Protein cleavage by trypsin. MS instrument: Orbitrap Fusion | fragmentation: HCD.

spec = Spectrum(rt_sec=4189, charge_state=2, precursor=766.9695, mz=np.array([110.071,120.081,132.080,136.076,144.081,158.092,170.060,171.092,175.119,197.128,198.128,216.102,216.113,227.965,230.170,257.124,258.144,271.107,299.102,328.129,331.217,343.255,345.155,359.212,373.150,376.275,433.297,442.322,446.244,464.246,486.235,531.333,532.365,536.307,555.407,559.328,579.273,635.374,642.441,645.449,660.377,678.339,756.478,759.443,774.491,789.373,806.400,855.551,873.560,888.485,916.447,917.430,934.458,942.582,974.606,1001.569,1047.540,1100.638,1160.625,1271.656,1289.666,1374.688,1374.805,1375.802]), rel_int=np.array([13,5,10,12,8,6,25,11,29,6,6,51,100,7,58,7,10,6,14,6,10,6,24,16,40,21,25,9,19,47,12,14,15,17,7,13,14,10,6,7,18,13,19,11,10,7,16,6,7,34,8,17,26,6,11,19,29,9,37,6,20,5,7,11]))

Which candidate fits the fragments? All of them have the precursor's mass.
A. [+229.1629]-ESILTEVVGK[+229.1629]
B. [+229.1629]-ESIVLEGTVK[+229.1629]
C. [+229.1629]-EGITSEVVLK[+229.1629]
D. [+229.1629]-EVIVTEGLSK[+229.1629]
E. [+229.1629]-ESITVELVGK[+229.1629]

[+229.1629]-ESITVELVGK[+229.1629], candidate E. b and y ion matches: 9 for A, 5 for B, 2 for C, 2 for D and 15 for E.

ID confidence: 0.99
Ion assignments:
230.170: tag ion
331.217: a1
359.212: b1
376.275: y1
433.297: y2
446.244: b2
531.333: a3
532.365: y3
559.328: b3
645.449: y4
660.377: b4
756.478: y5-H2O
759.443: b5
774.491: y5
855.551: y6-H2O
873.560: y6
888.485: b6
974.606: y7
1001.569: b7
1100.638: b8